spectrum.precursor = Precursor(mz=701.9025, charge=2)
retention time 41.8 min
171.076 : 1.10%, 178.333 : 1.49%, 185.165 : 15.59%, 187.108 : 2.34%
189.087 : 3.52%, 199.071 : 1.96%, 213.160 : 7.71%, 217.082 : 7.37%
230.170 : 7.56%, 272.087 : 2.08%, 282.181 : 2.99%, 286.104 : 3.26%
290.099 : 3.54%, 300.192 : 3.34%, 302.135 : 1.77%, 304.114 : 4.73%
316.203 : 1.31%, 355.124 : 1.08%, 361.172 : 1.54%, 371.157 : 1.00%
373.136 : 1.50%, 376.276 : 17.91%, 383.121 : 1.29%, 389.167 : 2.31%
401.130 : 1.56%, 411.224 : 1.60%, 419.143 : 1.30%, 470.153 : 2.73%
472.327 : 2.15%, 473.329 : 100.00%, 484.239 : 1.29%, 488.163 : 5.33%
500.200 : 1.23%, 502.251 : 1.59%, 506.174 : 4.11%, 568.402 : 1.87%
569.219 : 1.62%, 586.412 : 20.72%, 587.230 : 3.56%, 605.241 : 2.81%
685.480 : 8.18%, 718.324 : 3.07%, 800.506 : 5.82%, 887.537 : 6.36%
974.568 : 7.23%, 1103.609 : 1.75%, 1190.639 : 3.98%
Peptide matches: {"LVSESSDVLPK(tmt)": "99%"}
PTMs: a TMT 6/10/11-plex tag on K11
Monoisotopic mass: 1401.7918 Da
Precursor mass error: -1.0 ppm
Intensity explained: 87%
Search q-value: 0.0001
From protein: Keratin, type II cytoskeletal 8 (KRT8, P05787)
Organism: Homo sapiens
Observed mass: 1401.790 Da
Order not shown by the fragments: L1-V2
Fragment ions: 185.165 -> a2, 187.108 -> internal VS, 189.087 -> internal SE-28, 199.071 -> internal SE-18, 213.160 -> b2, 217.082 -> internal SE, 230.170 -> whole tag, 272.087 -> internal SSD-18, 282.181 -> b3-18, 286.104 -> internal SES-18, 290.099 -> internal SSD, 300.192 -> b3, 302.135 -> internal SDV, 304.114 -> internal SES, 376.276 -> y1, 389.167 -> internal SSDV, 411.224 -> b4-18, 419.143 -> internal ESSD, 473.329 -> y2, 568.402 -> y3-18, 586.412 -> y3, 685.480 -> y4, 718.324 -> b7, 800.506 -> y5, 887.537 -> y6, 974.568 -> y7, 1103.609 -> y8, 1190.639 -> y9

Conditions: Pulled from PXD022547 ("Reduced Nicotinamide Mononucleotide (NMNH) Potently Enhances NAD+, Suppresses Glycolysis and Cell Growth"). The sample comes from Homo sapiens. Peptides were generated by digestion with trypsin. The mass spectrometer used was Orbitrap Fusion Lumos, with HCD as the fragmentation method.